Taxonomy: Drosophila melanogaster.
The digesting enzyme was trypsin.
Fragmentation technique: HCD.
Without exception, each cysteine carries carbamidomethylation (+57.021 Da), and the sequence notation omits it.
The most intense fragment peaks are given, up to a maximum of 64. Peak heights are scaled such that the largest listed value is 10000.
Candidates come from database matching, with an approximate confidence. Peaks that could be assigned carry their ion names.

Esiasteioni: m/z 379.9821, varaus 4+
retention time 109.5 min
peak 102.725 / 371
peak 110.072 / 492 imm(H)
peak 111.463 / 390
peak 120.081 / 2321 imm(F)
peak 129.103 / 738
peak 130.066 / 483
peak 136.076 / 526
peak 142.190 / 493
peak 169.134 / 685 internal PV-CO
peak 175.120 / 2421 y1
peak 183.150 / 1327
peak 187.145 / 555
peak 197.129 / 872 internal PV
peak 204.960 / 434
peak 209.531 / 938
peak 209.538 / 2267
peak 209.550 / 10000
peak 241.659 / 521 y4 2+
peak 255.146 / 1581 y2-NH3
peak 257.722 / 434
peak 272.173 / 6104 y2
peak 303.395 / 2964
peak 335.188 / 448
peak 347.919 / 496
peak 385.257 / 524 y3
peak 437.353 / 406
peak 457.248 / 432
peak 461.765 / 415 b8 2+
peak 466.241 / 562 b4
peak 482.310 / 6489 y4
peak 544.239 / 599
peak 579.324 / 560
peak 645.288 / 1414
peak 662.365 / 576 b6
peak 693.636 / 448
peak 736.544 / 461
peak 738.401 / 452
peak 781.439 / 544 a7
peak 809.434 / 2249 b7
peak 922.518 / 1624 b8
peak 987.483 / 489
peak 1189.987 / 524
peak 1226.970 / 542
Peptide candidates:
1) AKEHPVFLLPLPR, very high
Elemental formula: C73H117N19O16
Monoisotopic mass: 1515.8926 Da
Share of listed intensity explained: 49%
Bonds covered: 8 of 12
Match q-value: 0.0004
Neutral mass: 1515.899 Da
Order not fixed by the main ion series: A1-H4, P5-V6